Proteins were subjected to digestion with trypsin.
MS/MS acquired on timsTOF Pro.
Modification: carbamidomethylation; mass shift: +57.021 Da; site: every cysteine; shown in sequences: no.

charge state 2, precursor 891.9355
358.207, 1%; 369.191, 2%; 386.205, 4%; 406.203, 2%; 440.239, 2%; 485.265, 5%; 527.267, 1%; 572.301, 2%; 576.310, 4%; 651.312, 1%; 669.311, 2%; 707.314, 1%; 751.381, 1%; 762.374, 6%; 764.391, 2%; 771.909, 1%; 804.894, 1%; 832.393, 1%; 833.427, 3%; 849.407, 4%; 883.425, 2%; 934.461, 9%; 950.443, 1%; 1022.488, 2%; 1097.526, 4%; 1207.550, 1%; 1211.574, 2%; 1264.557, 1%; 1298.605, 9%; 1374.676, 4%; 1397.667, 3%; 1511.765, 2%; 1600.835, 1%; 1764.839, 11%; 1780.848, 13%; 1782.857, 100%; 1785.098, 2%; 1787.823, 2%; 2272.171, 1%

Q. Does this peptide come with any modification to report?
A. No, nothing to report.

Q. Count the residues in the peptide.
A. 18 residues in total.

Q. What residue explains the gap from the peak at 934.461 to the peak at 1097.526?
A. Difference 163.065, in line with tyrosine (Y) (residue mass 163.063).

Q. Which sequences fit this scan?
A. ASGGIVSNYTAGEGLVCK [0.99]

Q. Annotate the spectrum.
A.
358.207 a5
386.205 b5
485.265 b6
572.301 b7
576.310 y5
669.311 b8-17
762.374 y7
832.393 b9-17
833.427 y8
849.407 b9
883.425 parent-17(2+)
934.461 y9
950.443 b10
1097.526 y10
1207.550 b13
1211.574 y11
1264.557 b14
1298.605 y12
1397.667 y13
1782.857 parent

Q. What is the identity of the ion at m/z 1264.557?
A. Identity of m/z 1264.557: b14 - the first 14 residues (ASGGIVSNYTAGEG), charge 1+.

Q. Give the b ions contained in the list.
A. b5, b6, b7, b9, b10, b13 and b14.

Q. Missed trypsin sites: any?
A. It has none.

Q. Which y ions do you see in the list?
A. y5, y7, y8, y9, y10, y11, y12 and y13.